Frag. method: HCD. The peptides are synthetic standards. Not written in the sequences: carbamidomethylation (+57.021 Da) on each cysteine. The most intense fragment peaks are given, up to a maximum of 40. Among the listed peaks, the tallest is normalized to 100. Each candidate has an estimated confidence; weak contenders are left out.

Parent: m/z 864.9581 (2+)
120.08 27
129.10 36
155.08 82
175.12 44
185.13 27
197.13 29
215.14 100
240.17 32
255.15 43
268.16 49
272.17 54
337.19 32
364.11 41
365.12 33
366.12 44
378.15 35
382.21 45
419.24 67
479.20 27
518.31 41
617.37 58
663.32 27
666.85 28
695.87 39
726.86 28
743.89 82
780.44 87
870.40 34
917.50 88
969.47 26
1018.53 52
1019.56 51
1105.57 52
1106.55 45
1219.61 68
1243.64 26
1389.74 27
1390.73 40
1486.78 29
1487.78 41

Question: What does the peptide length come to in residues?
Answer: The peptide is 15 residues long.

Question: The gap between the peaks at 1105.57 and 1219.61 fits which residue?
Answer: Measured gap 114.04 versus residue mass 114.04: a match to asparagine (N).

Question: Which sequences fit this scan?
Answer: ELPGLNSTHYVVFPR (confident)

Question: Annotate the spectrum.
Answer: 120.08 [immonium F], 155.08 [int PG], 175.12 [y1], 215.14 [a2], 255.15 [y2-NH3], 268.16 [int LPG], 272.17 [y2], 382.21 [int PGLN], 419.24 [y3], 518.31 [y4], 617.37 [y5], 666.85 [y11^2+], 743.89 [y13^2+], 780.44 [y6], 917.50 [y7], 1018.53 [y8], 1105.57 [y9], 1219.61 [y10], 1389.74 [y12], 1486.78 [y13], 1487.78 [y13 iso1]

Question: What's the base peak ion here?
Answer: m/z 215.14, ion a2, the first 2 residues (EL), charge 1+, minus CO.

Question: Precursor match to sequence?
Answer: The calculated m/z equals 864.9570; accordingly, the error equals +1.2 ppm.

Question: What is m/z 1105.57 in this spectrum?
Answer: The ion at m/z 1105.57 is y9, corresponding to the last 9 residues (STHYVVFPR), charge 1+.